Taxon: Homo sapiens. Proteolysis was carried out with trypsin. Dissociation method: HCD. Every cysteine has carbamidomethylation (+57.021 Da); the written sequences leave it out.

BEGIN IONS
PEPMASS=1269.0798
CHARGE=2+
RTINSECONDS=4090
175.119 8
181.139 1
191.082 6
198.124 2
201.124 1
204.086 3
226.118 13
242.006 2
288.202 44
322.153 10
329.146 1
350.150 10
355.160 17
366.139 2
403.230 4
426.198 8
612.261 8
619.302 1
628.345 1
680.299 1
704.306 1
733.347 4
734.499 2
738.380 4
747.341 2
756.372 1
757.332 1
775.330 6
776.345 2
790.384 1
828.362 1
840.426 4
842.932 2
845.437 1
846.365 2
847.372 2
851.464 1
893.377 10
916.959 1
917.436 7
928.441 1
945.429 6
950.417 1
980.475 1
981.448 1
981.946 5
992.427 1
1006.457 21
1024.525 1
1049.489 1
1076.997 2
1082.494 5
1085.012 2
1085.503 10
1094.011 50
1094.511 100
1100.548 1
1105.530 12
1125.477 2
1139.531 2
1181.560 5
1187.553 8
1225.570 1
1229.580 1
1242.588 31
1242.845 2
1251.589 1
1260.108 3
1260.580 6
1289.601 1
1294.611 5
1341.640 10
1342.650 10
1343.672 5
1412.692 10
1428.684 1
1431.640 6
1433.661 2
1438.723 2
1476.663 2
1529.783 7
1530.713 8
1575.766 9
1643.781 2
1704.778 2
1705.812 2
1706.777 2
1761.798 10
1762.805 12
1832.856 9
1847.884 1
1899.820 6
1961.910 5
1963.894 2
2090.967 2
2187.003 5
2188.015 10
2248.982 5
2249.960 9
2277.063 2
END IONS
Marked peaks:
- 175.119: y1+ +R
- 288.202: y2+ +I
- 403.230: y3+ +D
- 619.302: y5+ +SE
- 733.347: y6+ +N
- 893.377: y7+ +C
- 1006.457: y8+ +L
- 1105.530: y9+ +V
- 1242.588: y10+ +H
- 1341.640: y11+ +V
- 1412.692: y12+ +A
- 1575.766: y13+ +Y
- 1704.778: y14+ +E
- 1761.798: y15+ +G
- 1832.856: y16+ +A
- 1961.910: y17+ +E
- 981.448: y17++
- 2187.003: y19+ +PQ
- 1094.011: y19++
- 350.150: b2+ +YW
- 704.306: b5+ +PQE
- 775.330: b6+ +A
- 1431.640: b12+
- 1530.713: b13+ +V
- 1643.781: b14+ +L
- 2248.982: b19+
- 1225.570: y10-NH3+
- 1085.012: y19-H2O++
- 1085.503: y19-NH3++
- 757.332: b6-H2O+
- 1899.820: b16-H2O+
- 950.417: b16-H2O++
- 322.153: a2+
- 747.341: a6+
- 198.124: int PQ-CO
- 226.118: int PQ
- 329.146: int QEA
- 355.160: int PQE
- 426.198: int PQEA
- 612.261: int PQEAGE
- 981.946: y17++ isotope
- 1094.511: y19++ isotope
- 1342.650: y11+ isotope
- 1762.805: y15+ isotope
- 2188.015: y19+ isotope
Proposed peptide: YWPQEAGEYAVHVLCNSEDIR isolated at M+1
Confidence in the match: probable
Could also be: nothing close
Modifications: only the fixed ones; Explained intensity: 78%; Protein's organism: Homo sapiens